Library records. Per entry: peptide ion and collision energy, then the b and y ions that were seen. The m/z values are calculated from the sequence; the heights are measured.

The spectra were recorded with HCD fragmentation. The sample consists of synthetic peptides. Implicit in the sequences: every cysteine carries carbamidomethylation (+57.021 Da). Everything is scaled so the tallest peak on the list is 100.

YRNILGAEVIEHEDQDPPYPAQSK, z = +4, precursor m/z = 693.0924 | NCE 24
147.113 <0.71>[y1] 234.145 <0.67>[y2] 265.650 <1.63>[y5++] 274.153 <0.32>[b4++]
347.182 <0.43>[y6++] 362.203 <0.34>[y3] 394.724 <0.40>[b7++] 395.708 <3.70>[y7++]
433.241 <0.40>[y4] 444.235 <38.84>[y8++] 459.246 <1.83>[b8++] 501.748 <1.09>[y9++]
508.780 <1.89>[b9++] 530.293 <15.33>[y5] 547.299 <1.88>[b4] 565.322 <0.42>[b10++]
589.960 <0.51>[b15+++] 628.302 <1.80>[b16+++] 629.843 <0.51>[b11++] 660.383 <1.77>[b5]
660.653 <3.89>[b17+++] 661.309 <3.81>[y17+++] 693.357 <100.00>[y6] 698.373 <0.66>[b12++]
717.404 <1.10>[b6] 747.359 <0.56>[b19+++] 762.894 <2.14>[b13++] 788.441 <1.79>[b7]
790.409 <15.14>[y7] 803.389 <0.34>[b21+++] 820.407 <3.45>[b14++] 877.405 <1.96>[y15++]
884.437 <3.41>[b15++] 887.462 <7.14>[y8] 917.484 <3.53>[b8] 926.939 <1.03>[y16++]
941.950 <38.62>[b16++] 990.477 <3.78>[b17++] 991.461 <2.61>[y17++] 1002.489 <0.58>[y9]
1016.552 <1.60>[b9] 1055.490 <0.71>[y19++] 1120.535 <0.76>[b19++] 1129.636 <0.47>[b10]
1258.679 <0.55>[b11]

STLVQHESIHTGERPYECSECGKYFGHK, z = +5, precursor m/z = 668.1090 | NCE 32
147.113 <69.43>[y1] 189.087 <100.00>[b2] 302.171 <45.61>[b3] 326.166 <10.86>[y5++]
341.193 <18.01>[y3] 390.214 <8.12>[y6++] 401.239 <14.65>[b4] 418.724 <6.64>[y7++]
488.262 <30.30>[y4] 498.740 <27.95>[y8++] 563.261 <9.73>[y9++] 651.325 <80.08>[y5]
701.972 <19.57>[y17+++] 735.654 <38.79>[y18+++] 751.314 <29.44>[y12++] 781.341 <33.28>[y19+++]
795.400 <15.11>[b7] 836.441 <21.53>[y7] 848.046 <20.37>[y21+++] 891.060 <22.88>[y22+++]
936.747 <24.46>[y23+++] 996.472 <20.10>[y8] 1052.454 <14.84>[y17++] 1102.978 <20.76>[y18++]
1171.507 <9.61>[y19++]

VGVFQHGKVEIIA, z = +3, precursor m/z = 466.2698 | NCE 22
157.097 <7.69>[b2] 203.139 <14.62>[y2] 403.234 <3.02>[b4] 476.772 <2.85>[b9++]
541.293 <9.81>[b10++] 571.322 <12.05>[y10++] 597.835 <100.00>[b11++] 620.856 <20.37>[y11++]
649.367 <69.68>[y12++] 654.377 <27.56>[b12++] 729.451 <3.38>[y7]

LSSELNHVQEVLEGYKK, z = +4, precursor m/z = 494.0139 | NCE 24
147.113 <9.62>[y1] 201.123 <29.59>[b2] 248.150 <2.68>[y4++] 369.213 <5.21>[y6++]
418.747 <5.59>[y7++] 438.271 <3.52>[y3] 481.925 <5.80>[y12+++] 495.293 <12.23>[y4]
504.759 <2.96>[b9++] 519.619 <8.51>[y13+++] 562.633 <4.82>[y14+++] 569.280 <6.65>[b10++]
591.644 <100.00>[y15+++] 609.648 <4.53>[b16+++] 620.655 <84.77>[y16+++] 624.335 <24.32>[y5]
675.357 <2.75>[b12++] 722.383 <7.20>[y12++] 737.419 <11.62>[y6] 778.925 <17.46>[y13++]
843.446 <13.71>[y14++] 886.963 <2.39>[y15++] 1236.622 <2.34>[b11]

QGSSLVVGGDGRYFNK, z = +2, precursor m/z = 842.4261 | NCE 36
147.113 <4.06>[y1] 186.087 <9.90>[b2] 261.156 <14.32>[y2] 273.119 <4.12>[b3]
408.224 <5.15>[y3] 784.410 <41.82>[y6] 785.415 <13.61>[b9] 956.458 <15.10>[y8]
1013.480 <100.00>[y9] 1112.548 <83.54>[y10] 1113.565 <30.98>[b12] 1211.617 <35.50>[y11]

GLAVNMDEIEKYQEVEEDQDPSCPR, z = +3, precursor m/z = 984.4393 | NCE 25
171.113 <1.79>[b2] 175.119 <2.79>[y1] 242.150 <4.90>[b3] 272.172 <16.42>[y2]
308.647 <3.38>[y5++] 341.218 <7.36>[b4] 432.202 <4.69>[y3] 455.261 <4.79>[b5]
519.234 <3.31>[y4] 586.302 <4.56>[b6] 616.287 <100.00>[y5] 666.280 <2.91>[y11++]
701.329 <4.71>[b7] 731.314 <19.07>[y6] 746.361 <8.09>[b13++] 810.882 <14.58>[b14++]
830.371 <6.87>[b8] 859.373 <16.67>[y7] 860.417 <9.78>[b15++] 924.938 <6.74>[b16++]
940.410 <14.27>[y15++] 943.455 <6.32>[b9] 974.400 <26.54>[y8] 989.459 <3.15>[b17++]
1004.931 <16.60>[y16++] 1046.973 <4.01>[b18++] 1061.473 <9.17>[y17++] 1072.498 <8.07>[b10]
1103.442 <28.59>[y9] 1111.002 <3.85>[b19++] 1125.995 <9.91>[y18++] 1168.515 <8.51>[b20++]
1183.508 <33.64>[y19++] 1200.593 <2.43>[b11] 1232.485 <36.87>[y10] 1249.028 <21.74>[y20++]
1306.050 <36.55>[y21++] 1331.553 <15.86>[y11] 1363.656 <4.75>[b12] 1460.596 <13.22>[y12]
1491.715 <5.07>[b13] 1588.654 <4.07>[y13] 1751.718 <2.89>[y14]

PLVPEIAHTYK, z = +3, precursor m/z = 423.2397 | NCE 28
147.113 <5.44>[y1] 211.144 <34.38>[b2] 274.645 <5.97>[y4++] 310.164 <5.29>[y5++]
310.213 <14.69>[b3] 366.706 <3.24>[y6++] 407.265 <3.20>[b4] 411.224 <8.61>[y3]
429.248 <1.82>[b8++] 431.227 <1.15>[y7++] 479.753 <100.00>[y8++] 529.287 <18.70>[y9++]
536.308 <11.06>[b5] 548.283 <10.60>[y4] 561.303 <0.33>[b10++] 585.830 <1.66>[y10++]
619.320 <13.21>[y5] 649.392 <2.56>[b6] 720.429 <0.99>[b7] 732.404 <9.93>[y6]
861.446 <6.63>[y7] 958.499 <10.97>[y8]

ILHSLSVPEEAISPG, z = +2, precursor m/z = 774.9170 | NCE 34
173.092 <100.00>[y2] 227.175 <0.42>[b2] 260.124 <37.21>[y3] 364.234 <12.60>[b3]
375.729 <0.32>[b7++] 424.255 <1.96>[b8++] 451.266 <10.28>[b4] 488.777 <2.48>[b9++]
553.298 <6.41>[b10++] 564.350 <11.92>[b5] 588.817 <2.10>[b11++] 651.382 <12.65>[b6]
688.875 <0.69>[b13++] 750.451 <26.10>[b7] 799.383 <0.53>[y8] 847.504 <0.66>[b8]
976.546 <4.79>[b9] 1105.589 <5.30>[b10] 1176.626 <11.10>[b11] 1289.710 <2.33>[b12]
1376.742 <1.60>[b13]

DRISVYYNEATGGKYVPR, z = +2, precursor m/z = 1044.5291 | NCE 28
175.119 <2.57>[y1] 272.135 <3.39>[b2] 272.172 <8.92>[y2] 385.219 <1.53>[b3]
776.441 <1.93>[y7] 859.413 <5.58>[b15++] 877.489 <1.60>[y8] 908.947 <7.97>[b16++]
908.965 <7.97>[y16++] 948.526 <5.91>[y9] 987.016 <100.00>[y17++] 1140.532 <5.45>[b9]
1191.612 <2.30>[y11] 1354.675 <2.87>[y12] 1517.738 <3.38>[y13] 1816.886 <4.83>[b16]
1816.923 <4.83>[y16]

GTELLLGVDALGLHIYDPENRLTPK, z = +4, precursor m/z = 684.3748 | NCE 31
147.113 <9.00>[y1] 159.076 <16.80>[b2] 244.166 <37.57>[y2] 288.119 <37.48>[b3]
345.213 <5.13>[y3] 364.724 <6.33>[y6++] 401.203 <38.94>[b4] 477.772 <100.00>[y8++]
514.287 <27.78>[b5] 589.325 <3.88>[y15+++] 613.004 <6.45>[y16+++] 616.817 <4.14>[y10++]
627.371 <9.47>[b6] 651.346 <17.99>[y17+++] 673.359 <9.86>[y11++] 684.369 <64.36>[y18+++]
703.376 <39.18>[y19+++] 728.441 <6.52>[y6] 741.071 <22.40>[y20+++] 741.889 <26.17>[y12++]
778.765 <4.61>[y21+++] 798.431 <11.76>[y13++] 826.941 <54.74>[y14++] 857.484 <3.67>[y7]
883.483 <32.91>[y15++] 919.002 <18.95>[y16++] 954.537 <51.51>[y8] 976.515 <78.91>[y17++]
1026.050 <11.44>[y18++] 1054.560 <55.71>[y19++] 1069.564 <7.34>[y9] 1111.102 <13.54>[y20++]
1232.627 <17.90>[y10] 1345.711 <8.11>[y11] 1482.770 <2.85>[y12]